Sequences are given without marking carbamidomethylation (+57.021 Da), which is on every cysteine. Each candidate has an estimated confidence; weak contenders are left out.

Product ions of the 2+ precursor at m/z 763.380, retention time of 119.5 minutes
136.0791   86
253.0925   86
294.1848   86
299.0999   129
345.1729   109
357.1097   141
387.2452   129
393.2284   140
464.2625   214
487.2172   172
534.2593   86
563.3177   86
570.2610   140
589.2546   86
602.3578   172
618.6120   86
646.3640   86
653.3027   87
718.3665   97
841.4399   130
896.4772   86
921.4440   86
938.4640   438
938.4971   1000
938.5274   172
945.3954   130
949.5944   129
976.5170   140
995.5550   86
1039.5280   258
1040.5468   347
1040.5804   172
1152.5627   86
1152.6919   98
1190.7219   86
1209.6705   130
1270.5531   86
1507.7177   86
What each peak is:
393.2284 → y3
464.2625 → y4
841.4399 → y7
938.4971 → y8
1039.5280 → y9
487.2172 → b5
299.0999 → b3-H2O
357.1097 → b4-NH3
570.2610 → b6-H2O
Hits:
- DNSGLTPFMVAAFR, probability 0.90
Modified residues: none; Calculated mass: 1524.7395 Da; Share of listed intensity explained: 39%; Protein: Ankyrin repeat-containing (D915_003103, A0A4E0S0V7); Taxon: Fasciola hepatica; Order taken from the database: D1-L5, F8-V10, A12-R14

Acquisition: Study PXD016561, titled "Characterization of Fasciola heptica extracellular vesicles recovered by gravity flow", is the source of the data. The biological material was derived from Fasciola hepatica. The sample: material: extracellular vesicles from excretory-secretory products; time: adult stage, 5 h culture; extract: gravity flow dialysis isolation. The peptides result from digestion with trypsin.